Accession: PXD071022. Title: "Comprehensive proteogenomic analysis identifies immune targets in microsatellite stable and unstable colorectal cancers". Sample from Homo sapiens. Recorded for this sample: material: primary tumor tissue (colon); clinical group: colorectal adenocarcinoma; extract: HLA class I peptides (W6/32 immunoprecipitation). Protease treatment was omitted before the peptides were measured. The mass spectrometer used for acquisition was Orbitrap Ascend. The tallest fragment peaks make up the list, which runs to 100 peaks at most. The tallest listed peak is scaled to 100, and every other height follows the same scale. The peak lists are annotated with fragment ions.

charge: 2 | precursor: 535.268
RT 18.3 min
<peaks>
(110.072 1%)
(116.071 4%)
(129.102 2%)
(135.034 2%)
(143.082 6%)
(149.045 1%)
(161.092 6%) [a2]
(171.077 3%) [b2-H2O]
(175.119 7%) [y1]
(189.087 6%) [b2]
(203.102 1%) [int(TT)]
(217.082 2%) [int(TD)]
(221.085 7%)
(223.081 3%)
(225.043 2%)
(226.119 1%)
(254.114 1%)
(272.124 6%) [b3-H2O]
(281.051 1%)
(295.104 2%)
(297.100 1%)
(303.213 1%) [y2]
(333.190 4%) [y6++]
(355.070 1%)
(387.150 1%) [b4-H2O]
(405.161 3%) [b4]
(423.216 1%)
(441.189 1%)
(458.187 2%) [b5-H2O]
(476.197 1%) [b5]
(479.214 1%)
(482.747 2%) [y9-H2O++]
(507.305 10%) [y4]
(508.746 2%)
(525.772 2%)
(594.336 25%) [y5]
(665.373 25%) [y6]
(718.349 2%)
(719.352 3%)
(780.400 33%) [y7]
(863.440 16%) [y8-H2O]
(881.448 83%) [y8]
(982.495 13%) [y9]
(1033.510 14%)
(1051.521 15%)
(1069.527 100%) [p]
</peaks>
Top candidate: STTDASGFKR - 0.99
Modified residues: none
Molecular formula: C44H72N14O17
Calculated monoisotopic mass: 1068.5200 Da
Cleavages seen: 8 of 9
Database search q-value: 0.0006
Precursor neutral mass: 1068.521 Da